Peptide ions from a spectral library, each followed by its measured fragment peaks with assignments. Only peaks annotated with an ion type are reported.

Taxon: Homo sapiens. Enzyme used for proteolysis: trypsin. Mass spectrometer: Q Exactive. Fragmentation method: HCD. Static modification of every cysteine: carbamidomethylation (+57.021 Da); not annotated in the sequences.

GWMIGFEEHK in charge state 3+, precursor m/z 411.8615
{102.055, 2} imm(E)
{104.053, 24} imm(M)
{110.071, 16} imm(H)
{120.081, 19} imm(F)
{129.102, 4} y1-H2O
{130.086, 3} y1-NH3
{143.118, 1} int. IG-CO
{147.113, 5} y1
{159.092, 11} imm(W)
{171.112, 1} int. IG
{177.102, 8} int. GF-CO
{198.102, 4} y3-H2O(2+)
{205.097, 3} int. GF
{216.113, 66} a2
{217.137, 100} int. MI-CO
{226.097, 2} b2-H2O
{244.108, 44} b2
{245.131, 9} int. MI
{249.098, 4} int. EH-H2O
{266.161, 12} y2-H2O
{267.108, 6} int. EH
{284.171, 23} y2
{302.153, 3} int. MIG
{334.140, 1} int. GFE
{345.165, 2} y5(2+)
{373.676, 7} y6(2+)
{375.148, 1} b3
{378.141, 1} int. EEH-H2O
{395.204, 7} y3-H2O
{396.151, 4} int. EEH
{430.218, 6} y7(2+)
{495.738, 2} y8(2+)
{524.245, 4} y4-H2O
{542.256, 12} y4
{689.324, 10} y5
{728.334, 14} y6-H2O
{746.344, 96} y6
{841.417, 2} y7-H2O
{859.429, 18} y7
Posterior probability: 99%

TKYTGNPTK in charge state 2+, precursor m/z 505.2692
{129.102, 100} y1-H2O
{130.086, 3} y1-NH3
{136.076, 2} imm(Y)
{147.113, 6} y1
{171.113, 3} int. PT-CO
{199.107, 2} int. PT
{212.139, 7} b2-H2O
{213.123, 2} b2-NH3
{230.150, 21} b2
{248.160, 3} y2
{265.118, 2} int. YT
{273.119, 1} int. TGN
{327.202, 4} y3-H2O
{345.213, 25} y3
{375.202, 3} b3-H2O
{393.213, 8} b3
{436.182, 3} int. YTGN
{442.229, 2} y4-NH3
{445.739, 1} y8-H2O(2+)
{446.232, 2} y8-NH3(2+)
{454.744, 8} y8(2+)
{459.256, 2} y4
{494.260, 1} b4
{496.263, 2} p-H2O(2+)
{499.249, 2} y5-NH3
{516.277, 10} y5
{599.313, 2} y6-H2O
{617.324, 27} y6
{647.311, 1} b6-H2O
{648.297, 2} b6-NH3
{665.323, 3} b6
{745.350, 2} b7-NH3
{762.377, 8} b7
{780.386, 90} y7
{908.483, 1} y8
Posterior probability: 99%

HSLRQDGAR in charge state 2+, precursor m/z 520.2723
{110.071, 68} imm(H)
{112.087, 6} imm(R-NH3)
{157.108, 5} y1-H2O
{158.091, 7} y1-NH3
{175.119, 37} y1
{225.098, 23} b2
{303.177, 98} y3
{418.200, 3} y4
{433.217, 4} b8(2+)
{451.742, 14} y8(2+)
{511.267, 57} p-H2O(2+)
{511.760, 100} p-NH3(2+)
{546.261, 6} y5
{720.339, 7} b6-NH3
{737.366, 91} b6
{798.414, 15} y7-NH3
{837.432, 13} a8
{865.425, 18} b8
{885.451, 35} y8-NH3
Posterior probability: 98%

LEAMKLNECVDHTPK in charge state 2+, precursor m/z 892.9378
{110.072, 14} imm(H)
{129.102, 76} y1-H2O
{147.113, 23} y1
{215.139, 15} a2
{226.155, 19} y2-H2O
{239.113, 15} int. HT
{243.134, 50} b2
{244.165, 91} y2
{260.143, 22} int. MK
{314.171, 100} b3
{345.213, 27} y3
{417.216, 10} a4
{445.211, 18} b4
{464.262, 21} y4-H2O
{482.271, 32} y4
{573.305, 13} b5
{597.296, 14} y5
{668.379, 15} b6-H2O
{670.833, 19} y11(2+)
{686.389, 32} b6
{720.835, 21} b12(2+)
{736.352, 19} y12(2+)
{762.351, 11} b13-H2O(2+)
{762.864, 15} y13-H2O(2+)
{771.357, 29} b13(2+)
{771.868, 43} y13(2+)
{856.402, 15} y7
{883.930, 50} p-H2O(2+)
{985.437, 14} y8
{1081.469, 21} y9-H2O
{1099.482, 62} y9
{1194.553, 20} y10-H2O
{1212.566, 74} y10
{1303.600, 33} b11
{1322.646, 12} y11-H2O
{1323.649, 12} y11-H2O iso1
{1324.647, 15} y11-H2O iso2
{1340.660, 27} y11
{1440.661, 17} b12
{1541.710, 40} b13
Posterior probability: 99%

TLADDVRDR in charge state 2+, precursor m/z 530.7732
{112.087, 9} imm(R-NH3)
{175.119, 63} y1
{187.144, 100} a2
{215.139, 38} b2
{273.161, 63} y4(2+)
{290.146, 4} y2
{330.674, 48} y5(2+)
{371.204, 5} int. DVR
{388.189, 6} y6(2+)
{423.706, 19} y7(2+)
{429.220, 4} y3-NH3
{480.248, 17} y8(2+)
{486.230, 4} int. DDVR
{521.766, 14} p-H2O(2+)
{527.305, 5} y4-H2O
{528.288, 7} y4-NH3
{545.315, 8} y4
{642.332, 4} y5-H2O
{643.314, 9} y5-NH3
{660.343, 7} y5
{758.341, 15} y6-NH3
{771.401, 4} b7
{775.370, 5} y6
{828.394, 10} y7-H2O
{829.378, 47} y7-NH3
{846.406, 17} y7
{886.425, 28} b8
{942.465, 4} y8-NH3
Posterior probability: 99%